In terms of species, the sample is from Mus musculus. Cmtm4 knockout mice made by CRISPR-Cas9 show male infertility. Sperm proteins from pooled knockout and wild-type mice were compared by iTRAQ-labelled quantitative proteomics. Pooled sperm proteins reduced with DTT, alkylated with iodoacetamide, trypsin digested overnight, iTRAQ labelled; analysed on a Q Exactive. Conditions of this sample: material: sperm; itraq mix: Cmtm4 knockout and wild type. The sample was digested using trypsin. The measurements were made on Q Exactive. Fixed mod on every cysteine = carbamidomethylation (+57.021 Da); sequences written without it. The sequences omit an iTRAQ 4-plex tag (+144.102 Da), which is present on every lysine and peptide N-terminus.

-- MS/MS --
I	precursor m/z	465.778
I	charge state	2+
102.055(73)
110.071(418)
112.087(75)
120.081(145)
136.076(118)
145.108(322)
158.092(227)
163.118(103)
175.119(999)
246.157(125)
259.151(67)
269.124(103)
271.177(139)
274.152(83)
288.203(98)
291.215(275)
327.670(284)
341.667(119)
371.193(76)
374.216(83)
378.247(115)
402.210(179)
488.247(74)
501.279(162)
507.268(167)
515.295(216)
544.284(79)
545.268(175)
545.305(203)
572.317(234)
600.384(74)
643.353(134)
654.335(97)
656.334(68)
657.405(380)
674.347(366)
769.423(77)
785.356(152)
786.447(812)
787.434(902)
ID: EGAVAALR (prob. 99%)
Modified residues: only the fixed ones | Bonds covered: 7 of 7 | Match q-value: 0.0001 | Measured neutral mass: 929.541 Da | Order not fixed by the main ion series: none
Interpreted peaks: 102.06 (imm. E), 112.09 (imm. R-NH3), 145.11 (tag ion), 158.09 (y1-NH3), 175.12 (y1), 246.16 (a1), 271.18 (y2-NH3), 274.15 (b1), 288.20 (y2), 374.22 (a3), 402.21 (b3), 501.28 (b4), 572.32 (b5), 600.38 (y6), 643.35 (b6), 657.41 (y7)